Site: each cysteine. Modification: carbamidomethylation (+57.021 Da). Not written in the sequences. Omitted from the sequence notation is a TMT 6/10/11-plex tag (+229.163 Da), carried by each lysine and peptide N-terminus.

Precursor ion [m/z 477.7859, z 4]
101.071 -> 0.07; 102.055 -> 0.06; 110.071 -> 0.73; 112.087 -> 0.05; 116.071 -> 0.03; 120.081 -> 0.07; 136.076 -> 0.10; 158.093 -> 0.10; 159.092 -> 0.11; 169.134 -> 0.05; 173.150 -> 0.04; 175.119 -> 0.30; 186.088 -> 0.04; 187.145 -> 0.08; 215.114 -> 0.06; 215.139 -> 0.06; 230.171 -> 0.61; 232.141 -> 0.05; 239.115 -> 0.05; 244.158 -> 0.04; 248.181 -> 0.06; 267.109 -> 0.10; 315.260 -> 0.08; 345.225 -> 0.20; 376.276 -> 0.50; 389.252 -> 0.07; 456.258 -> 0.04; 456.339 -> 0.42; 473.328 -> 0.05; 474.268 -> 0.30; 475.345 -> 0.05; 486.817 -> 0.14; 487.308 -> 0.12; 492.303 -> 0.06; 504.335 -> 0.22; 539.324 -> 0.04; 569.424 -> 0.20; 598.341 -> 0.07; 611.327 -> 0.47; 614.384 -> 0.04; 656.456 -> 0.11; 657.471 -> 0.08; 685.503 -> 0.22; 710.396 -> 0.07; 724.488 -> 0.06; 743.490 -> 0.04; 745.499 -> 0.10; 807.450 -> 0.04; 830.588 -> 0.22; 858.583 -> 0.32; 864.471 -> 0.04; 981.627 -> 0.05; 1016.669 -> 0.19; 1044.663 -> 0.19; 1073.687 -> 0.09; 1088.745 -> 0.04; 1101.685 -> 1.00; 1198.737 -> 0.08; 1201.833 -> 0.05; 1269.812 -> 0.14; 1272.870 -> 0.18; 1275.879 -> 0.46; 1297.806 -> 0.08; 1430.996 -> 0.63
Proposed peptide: TKGLWGPVHELGR (almost certain, 99%)
Elemental formula: C82[13C]8H144N22[15N]2O21
Monoisotopic mass: 1907.1147 Da
Mass error: -0.1 ppm
Species: Homo sapiens
Stretches of unproven order: T1-G3
Peak identities: 175.119 (y1), 232.141 (y2), 345.225 (y3), 474.268 (y4), 611.327 (y5), 710.396 (y6), 807.450 (y7), 864.471 (y8), 745.499 (b3), 858.583 (b4), 1044.663 (b5), 1101.685 (b6), 1198.737 (b7), 1297.806 (b8), 158.093 (y1-NH3), 215.114 (y2-NH3), 456.258 (y4-H2O), 830.588 (a4), 1016.669 (a5), 1073.687 (a6), 1269.812 (a8), 239.115 (HE-CO internal), 267.109 (HE internal), 102.055 (immonium E), 110.071 (immonium H), 112.087 (immonium R-NH3), 159.092 (immonium W), 230.171 (whole tag)

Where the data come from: The analysed material came from Homo sapiens. Recorded for this sample: strain: iPSC line with NKX2-1 GFP and SFTPC tdTomato reporters; material: iPSC-derived alveolar epithelial type 2 cells; genotype: doxycycline-inducible KRAS G12D in AAVS1; extract: whole proteome; tmt mix: doxycycline vs vehicle. The proteins had been digested by trypsin. Mass spectrometer used: Q Exactive HF-X. Multiply charged fragments may be listed at their singly charged m/z, since the data were charge-deconvoluted.